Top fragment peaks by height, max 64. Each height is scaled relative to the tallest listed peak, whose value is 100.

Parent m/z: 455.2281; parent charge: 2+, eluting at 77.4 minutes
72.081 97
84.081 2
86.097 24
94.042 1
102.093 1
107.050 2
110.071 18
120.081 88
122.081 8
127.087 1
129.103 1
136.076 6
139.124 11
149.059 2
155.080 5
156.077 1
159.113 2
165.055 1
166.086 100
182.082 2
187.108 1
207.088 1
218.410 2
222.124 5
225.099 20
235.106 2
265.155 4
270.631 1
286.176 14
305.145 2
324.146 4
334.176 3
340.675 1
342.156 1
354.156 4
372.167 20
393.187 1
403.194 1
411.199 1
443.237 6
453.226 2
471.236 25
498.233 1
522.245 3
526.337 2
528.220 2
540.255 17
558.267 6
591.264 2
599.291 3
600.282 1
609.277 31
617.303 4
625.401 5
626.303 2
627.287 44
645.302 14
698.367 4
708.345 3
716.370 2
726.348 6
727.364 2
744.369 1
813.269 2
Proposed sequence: HSFVSSVF
Assignment confidence: 0.99
Alternative assignments: none
Modifications: none
Calculated monoisotopic mass: 908.4392 Da
Share of listed intensity explained: 74%
Protein match: Protein-L-histidine N-pros-methyltransferase (METTL9, Q9H1A3)
Protein's organism: Homo sapiens
Order not shown by the fragments: H1-S2
Labelled peaks:
72.081 97 V immonium
84.081 2 none
86.097 24 none
94.042 1 none
102.093 1 none
107.050 2 none
110.071 18 H immonium
120.081 88 F immonium
122.081 8 none
127.087 1 none
129.103 1 none
136.076 6 none
139.124 11 none
149.059 2 none
155.080 5 none
156.077 1 none
159.113 2 int. VS-CO
165.055 1 none
166.086 100 y(1)
182.082 2 none
187.108 1 int. VS
207.088 1 b(2)-H2O
218.410 2 none
222.124 5 none
225.099 20 b(2)
235.106 2 int. SF
265.155 4 y(2)
270.631 1 b(5)-H2O++
286.176 14 none
305.145 2 none
324.146 4 none
334.176 3 y(3)-H2O
340.675 1 none
342.156 1 none
354.156 4 b(3)-H2O
372.167 20 b(3)
393.187 1 none
403.194 1 none
411.199 1 none
443.237 6 a(4)
453.226 2 b(4)-H2O
471.236 25 b(4)
498.233 1 none
522.245 3 none
526.337 2 none
528.220 2 none
540.255 17 b(5)-H2O
558.267 6 b(5)
591.264 2 none
599.291 3 none
600.282 1 none
609.277 31 none
617.303 4 a(6)
625.401 5 none
626.303 2 none
627.287 44 b(6)-H2O
645.302 14 b(6)
698.367 4 none
708.345 3 none
716.370 2 a(7)
726.348 6 none
727.364 2 none
744.369 1 b(7)
813.269 2 none

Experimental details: Sample organism: Homo sapiens. The sample: extract: MHC class I immunoprecipitated peptides. No protease was used to prepare these peptides. Spectra were acquired on orbitrap.